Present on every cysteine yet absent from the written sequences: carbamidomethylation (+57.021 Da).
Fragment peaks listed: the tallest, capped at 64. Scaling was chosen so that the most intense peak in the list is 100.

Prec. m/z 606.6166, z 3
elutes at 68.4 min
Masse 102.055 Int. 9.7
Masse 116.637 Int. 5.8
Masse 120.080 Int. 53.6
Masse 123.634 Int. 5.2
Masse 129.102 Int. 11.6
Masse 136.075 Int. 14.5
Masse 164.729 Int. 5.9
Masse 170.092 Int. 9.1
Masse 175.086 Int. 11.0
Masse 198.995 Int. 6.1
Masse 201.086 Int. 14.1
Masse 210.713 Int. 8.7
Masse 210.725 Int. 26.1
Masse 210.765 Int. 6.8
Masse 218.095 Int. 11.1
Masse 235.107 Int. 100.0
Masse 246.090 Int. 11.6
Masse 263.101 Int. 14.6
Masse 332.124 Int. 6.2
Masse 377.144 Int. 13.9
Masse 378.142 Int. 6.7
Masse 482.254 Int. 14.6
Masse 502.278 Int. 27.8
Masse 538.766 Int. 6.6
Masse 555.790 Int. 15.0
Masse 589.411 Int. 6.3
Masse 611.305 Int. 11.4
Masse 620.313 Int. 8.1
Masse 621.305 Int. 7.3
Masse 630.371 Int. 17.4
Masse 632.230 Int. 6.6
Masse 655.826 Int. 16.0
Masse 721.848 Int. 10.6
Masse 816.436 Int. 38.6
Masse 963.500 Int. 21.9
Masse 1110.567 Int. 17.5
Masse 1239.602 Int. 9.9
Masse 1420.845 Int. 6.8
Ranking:
- DFNMAEFFGEKPVMR (confidence 99%)
Mods: none
Backbone bonds with an ion: 9 of 14
Protein match: Uncharacterized protein LOC116306116 (LOC116306116, A0A6P8IXB5)
Residues: 354-368
Residues whose order the peaks leave open: D1-F2, G9-E10, P12-R15
What each peak is: a2 = 235.107 | immonium F = 120.080 | y7 = 816.436 | y4 = 502.278 | y8 = 963.500 | y9 = 1110.567 | y5 = 630.371 | y11²⁺ = 655.826 | y9²⁺ = 555.790 | y8²⁺ = 482.254 | b2 = 263.101 | int(AE) = 201.086 | b3 = 377.144 | int(NM) = 246.090 | y10-H2O²⁺ = 611.305 | int(NM-CO) = 218.095 | y10 = 1239.602 | immonium E = 102.055 | y10²⁺ = 620.313 | int(MAE) = 332.124

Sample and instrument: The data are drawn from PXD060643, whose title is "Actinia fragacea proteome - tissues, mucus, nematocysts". The sample comes from Actinia fragacea. Experimental condition: extract: SDT buffer protein extract, trypsin digest. The sample was digested using trypsin. The data come from Q Exactive HF.